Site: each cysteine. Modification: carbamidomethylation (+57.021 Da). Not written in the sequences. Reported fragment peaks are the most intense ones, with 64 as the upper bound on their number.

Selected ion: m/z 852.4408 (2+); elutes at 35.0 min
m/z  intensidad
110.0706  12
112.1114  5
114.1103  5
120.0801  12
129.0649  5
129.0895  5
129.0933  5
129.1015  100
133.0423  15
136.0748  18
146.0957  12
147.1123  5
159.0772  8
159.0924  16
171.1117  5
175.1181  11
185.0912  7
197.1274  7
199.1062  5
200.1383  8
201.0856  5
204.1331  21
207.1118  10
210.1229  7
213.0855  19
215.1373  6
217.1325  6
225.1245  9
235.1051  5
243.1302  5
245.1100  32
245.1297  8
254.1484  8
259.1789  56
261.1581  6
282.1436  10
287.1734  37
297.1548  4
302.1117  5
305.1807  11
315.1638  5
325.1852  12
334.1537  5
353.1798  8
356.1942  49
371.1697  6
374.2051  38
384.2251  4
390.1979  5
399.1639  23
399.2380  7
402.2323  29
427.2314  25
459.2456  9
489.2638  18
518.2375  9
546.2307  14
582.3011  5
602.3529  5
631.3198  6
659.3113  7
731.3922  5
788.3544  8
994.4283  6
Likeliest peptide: DAKPDWFLEISPTGK
Confidence in the match: probable
Formula: C79H118N18O24; Calculated mass: 1702.8566 Da; Error: +6.1 ppm; Termini: one end was not made by the enzyme; Order not shown by the fragments: D1-K3, P4-L8
Peak identities: 147.1123: y1; 204.1331: y2; 305.1807: y3; 402.2323: y4; 489.2638: y5; 602.3529: y6; 731.3922: y7; 315.1638: b3; 129.1015: y1-H2O; 384.2251: y4-H2O; 297.1548: b3-H2O; 159.0772: a2; 287.1734: a3; 390.1979: internal FLE; 399.1639: internal PDW; 546.2307: internal PDWF; 659.3113: internal PDWFL; 788.3544: internal PDWFLE; 120.0801: imm(F); 159.0924: imm(W)

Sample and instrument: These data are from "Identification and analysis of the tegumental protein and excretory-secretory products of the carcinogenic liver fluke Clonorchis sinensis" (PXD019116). Species listed for the study: Rattus norvegicus and Clonorchis sinensis. For digestion, trypsin was used. Measurements were performed with LTQ Orbitrap Elite as the instrument.